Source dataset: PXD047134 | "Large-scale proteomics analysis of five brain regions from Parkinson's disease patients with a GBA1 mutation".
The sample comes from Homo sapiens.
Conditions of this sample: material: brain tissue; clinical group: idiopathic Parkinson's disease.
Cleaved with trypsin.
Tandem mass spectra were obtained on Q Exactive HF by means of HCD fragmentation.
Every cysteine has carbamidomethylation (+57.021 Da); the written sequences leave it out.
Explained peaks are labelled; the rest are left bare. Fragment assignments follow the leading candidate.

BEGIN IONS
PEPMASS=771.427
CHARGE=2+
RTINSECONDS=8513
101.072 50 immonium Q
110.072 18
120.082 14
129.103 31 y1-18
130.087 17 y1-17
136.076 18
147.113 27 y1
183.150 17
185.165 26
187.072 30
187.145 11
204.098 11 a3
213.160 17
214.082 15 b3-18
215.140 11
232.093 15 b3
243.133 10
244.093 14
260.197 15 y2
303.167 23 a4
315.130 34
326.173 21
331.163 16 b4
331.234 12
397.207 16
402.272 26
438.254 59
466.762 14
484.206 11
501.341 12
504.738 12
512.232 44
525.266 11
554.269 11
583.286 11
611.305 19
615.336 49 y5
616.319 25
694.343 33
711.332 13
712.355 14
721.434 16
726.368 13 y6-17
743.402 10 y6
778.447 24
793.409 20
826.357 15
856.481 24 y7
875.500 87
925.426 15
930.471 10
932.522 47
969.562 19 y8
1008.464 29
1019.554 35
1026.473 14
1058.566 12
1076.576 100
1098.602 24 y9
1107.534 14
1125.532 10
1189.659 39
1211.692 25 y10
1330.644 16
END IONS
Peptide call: SSGVLEILQPEEIK
P(correct): 0.99
Modified residues: none
Theoretical neutral mass: 1540.8348 Da
Explained intensity: 26%
Bonds covered: 9 of 13
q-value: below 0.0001
Protein: Ephexin-1 (NGEF, Q8N5V2)
Residues: 260-273
Order taken from the database: S1-G3, P10-E12